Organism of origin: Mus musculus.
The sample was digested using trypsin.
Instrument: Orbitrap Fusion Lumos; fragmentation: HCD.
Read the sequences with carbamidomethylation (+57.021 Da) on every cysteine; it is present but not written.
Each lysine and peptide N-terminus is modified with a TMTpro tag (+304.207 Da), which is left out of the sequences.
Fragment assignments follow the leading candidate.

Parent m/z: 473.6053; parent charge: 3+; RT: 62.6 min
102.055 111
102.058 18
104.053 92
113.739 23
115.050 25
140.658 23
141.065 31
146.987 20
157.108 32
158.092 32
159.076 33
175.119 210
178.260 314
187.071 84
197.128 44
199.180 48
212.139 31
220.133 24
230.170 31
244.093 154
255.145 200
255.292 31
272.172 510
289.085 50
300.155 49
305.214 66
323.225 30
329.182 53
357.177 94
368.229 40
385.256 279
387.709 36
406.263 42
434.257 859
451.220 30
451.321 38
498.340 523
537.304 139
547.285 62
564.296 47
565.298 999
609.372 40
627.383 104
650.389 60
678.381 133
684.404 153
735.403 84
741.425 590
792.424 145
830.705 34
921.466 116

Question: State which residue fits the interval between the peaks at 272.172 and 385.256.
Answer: The distance between the peaks is 113.084, which fits the residue mass of leucine or isoleucine (L/I), 113.084.

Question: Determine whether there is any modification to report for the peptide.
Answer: No.

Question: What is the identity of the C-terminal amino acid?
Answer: Arginine [R].

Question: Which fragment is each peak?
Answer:
E immonium	102.055
M immonium	104.053
int GG	115.050
y1-H2O	157.108
y1-NH3	158.092
int GE-CO	159.076
y1	175.119
int GE	187.071
int GGE	244.093
y2-NH3	255.145
y2	272.172
int GEI	300.155
intact tag	305.214
int LGGE	357.177
y3-NH3	368.229
y3	385.256
a1	406.263
b1	434.257
y4	498.340
a2	537.304
b2-H2O	547.285
b2	565.298
y5-H2O	609.372
y5	627.383
a3	650.389
b3	678.381
y6	684.404
b4	735.403
y7	741.425
b5	792.424
b6	921.466

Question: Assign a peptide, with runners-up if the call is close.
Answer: EMLGGEIIPR, very high

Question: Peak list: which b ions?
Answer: b1, b2, b3, b4, b5 and b6.

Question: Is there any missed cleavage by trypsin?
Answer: No.

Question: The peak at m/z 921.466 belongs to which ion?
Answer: The ion b6 accounts for m/z 921.466: the first 6 residues (EMLGGE), charge 1+.